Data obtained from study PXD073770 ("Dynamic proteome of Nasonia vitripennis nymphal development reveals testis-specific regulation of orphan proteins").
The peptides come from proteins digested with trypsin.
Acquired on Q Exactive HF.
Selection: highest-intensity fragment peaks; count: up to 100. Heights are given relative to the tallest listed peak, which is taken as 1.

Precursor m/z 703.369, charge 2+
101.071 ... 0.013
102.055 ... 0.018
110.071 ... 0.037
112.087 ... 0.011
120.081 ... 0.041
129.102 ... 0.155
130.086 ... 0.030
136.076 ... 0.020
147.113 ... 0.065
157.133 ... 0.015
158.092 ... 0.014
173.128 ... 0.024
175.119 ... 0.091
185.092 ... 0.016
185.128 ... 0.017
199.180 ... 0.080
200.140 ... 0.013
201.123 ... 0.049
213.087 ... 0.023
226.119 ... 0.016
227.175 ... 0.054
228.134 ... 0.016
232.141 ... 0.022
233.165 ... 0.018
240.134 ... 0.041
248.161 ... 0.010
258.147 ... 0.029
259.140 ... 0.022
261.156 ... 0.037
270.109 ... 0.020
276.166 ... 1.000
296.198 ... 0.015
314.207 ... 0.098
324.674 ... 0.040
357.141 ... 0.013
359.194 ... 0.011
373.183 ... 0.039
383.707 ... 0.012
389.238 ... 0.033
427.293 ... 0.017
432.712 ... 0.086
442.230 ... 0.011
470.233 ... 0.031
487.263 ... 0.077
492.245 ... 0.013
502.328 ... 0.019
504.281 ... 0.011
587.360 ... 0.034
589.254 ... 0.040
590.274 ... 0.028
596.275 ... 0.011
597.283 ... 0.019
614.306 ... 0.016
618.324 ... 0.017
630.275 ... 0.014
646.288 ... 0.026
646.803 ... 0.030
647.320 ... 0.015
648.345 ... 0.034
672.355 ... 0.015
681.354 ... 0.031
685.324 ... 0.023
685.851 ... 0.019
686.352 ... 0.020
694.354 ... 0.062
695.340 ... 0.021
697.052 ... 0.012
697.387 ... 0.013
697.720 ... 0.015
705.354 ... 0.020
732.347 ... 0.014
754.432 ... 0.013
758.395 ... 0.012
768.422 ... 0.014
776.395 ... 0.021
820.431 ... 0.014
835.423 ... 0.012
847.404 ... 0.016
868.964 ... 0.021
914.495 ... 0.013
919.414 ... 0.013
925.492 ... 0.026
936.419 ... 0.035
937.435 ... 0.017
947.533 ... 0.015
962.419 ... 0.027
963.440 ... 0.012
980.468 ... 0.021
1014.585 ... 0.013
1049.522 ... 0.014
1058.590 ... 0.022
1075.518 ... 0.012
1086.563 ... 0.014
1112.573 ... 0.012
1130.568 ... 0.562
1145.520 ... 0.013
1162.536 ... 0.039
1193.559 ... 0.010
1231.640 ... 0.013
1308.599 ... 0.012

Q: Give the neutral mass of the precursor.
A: With 1.00728 as the proton mass, (m/z − 1.00728) × 2 = 1404.723 Da.

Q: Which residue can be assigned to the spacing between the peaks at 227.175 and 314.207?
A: Observed 87.032, residue mass 87.032, matched to serine (S).

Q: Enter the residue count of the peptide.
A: Peptide length = 12 residues.

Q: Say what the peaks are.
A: 175.119 [y1 +R]; 276.166 [y2 +T]; 492.245 [y4 +TD]; 648.345 [y5 +R]; 432.712 [y7^2 +TD]; 227.175 [b2 +LL]; 314.207 [b3 +S]; 427.293 [b4 +L]; 758.395 [b7 +DTD]; 914.495 [b8 +R]; 1130.568 [b10 +TD]; 158.092 [y1-17]; 259.140 [y2-17]; 373.183 [y3-18]; 962.419 [y8-17]; 1162.536 [y10-17]; 296.198 [b3-18]; 199.180 [a2]; 173.128 [internal-LS-28]; 201.123 [internal-LS]; 112.087 [imm R-17]

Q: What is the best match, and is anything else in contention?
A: LLSLDTDRTDTR
Estimated probability: 99%
Runners-up: nothing close

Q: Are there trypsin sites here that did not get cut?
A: n = 1; after R8.